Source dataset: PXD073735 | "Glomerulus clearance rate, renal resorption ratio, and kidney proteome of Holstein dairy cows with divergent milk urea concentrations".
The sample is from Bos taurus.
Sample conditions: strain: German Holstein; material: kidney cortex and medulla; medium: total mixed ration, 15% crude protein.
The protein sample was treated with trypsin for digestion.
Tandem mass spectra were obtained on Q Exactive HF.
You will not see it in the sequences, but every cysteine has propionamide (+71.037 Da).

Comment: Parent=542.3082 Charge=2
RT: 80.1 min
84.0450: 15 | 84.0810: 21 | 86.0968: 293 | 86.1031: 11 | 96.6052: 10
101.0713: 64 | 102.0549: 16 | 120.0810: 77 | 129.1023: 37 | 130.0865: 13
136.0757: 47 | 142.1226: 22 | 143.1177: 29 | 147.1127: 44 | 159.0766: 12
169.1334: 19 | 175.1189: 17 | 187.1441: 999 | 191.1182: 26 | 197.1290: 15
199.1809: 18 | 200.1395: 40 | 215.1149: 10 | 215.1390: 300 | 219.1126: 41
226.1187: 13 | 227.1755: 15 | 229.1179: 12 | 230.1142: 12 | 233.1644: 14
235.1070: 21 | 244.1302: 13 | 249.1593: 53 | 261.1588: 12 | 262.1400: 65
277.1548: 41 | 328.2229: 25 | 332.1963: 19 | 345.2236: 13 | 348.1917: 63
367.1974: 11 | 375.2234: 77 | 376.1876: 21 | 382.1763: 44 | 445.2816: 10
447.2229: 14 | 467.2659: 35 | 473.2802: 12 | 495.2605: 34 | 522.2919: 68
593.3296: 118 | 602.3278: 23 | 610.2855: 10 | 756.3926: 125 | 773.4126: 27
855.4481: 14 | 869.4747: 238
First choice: TILYAFLDK
Confidence in the match: 99%
Formula: C53H82N10O14
Calculated mass: 1082.6012 Da
Cleavages seen: 7 of 8
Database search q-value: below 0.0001
Source protein: long-chain-fatty-acid--CoA ligase (SLC27A2, F1MQP2)
Location: 54-62
Protein's organism: Bos taurus
Measured neutral mass: 1082.602 Da
Assigned peaks: 187.1441 = a2, 215.1390 = b2, 86.0968 = imm. L/I, 869.4747 = y7, 756.3926 = y6, 593.3296 = y5, 120.0810 = imm. F, 375.2234 = y3, 522.2919 = y4, 262.1400 = y2, 348.1917 = internal-LYA, 249.1593 = internal-LY-CO, 136.0757 = imm. Y, 382.1763 = internal-YAF, 147.1127 = y1, 219.1126 = internal-AF, 277.1548 = internal-LY, 129.1023 = y1-H2O, 495.2605 = internal-LYAF, 191.1182 = internal-AF-CO, 328.2229 = b3, 84.0810 = imm. K-NH3, 235.1070 = internal-YA, 376.1876 = internal-FLD, 332.1963 = internal-AFL, 199.1809 = internal-IL-CO, 197.1290 = b2-H2O, 227.1755 = internal-IL, 447.2229 = internal-AFLD, 233.1644 = internal-FL-CO, 130.0865 = y1-NH3, 244.1302 = y2-H2O, 473.2802 = b4-H2O, 229.1179 = internal-LD, 261.1588 = internal-FL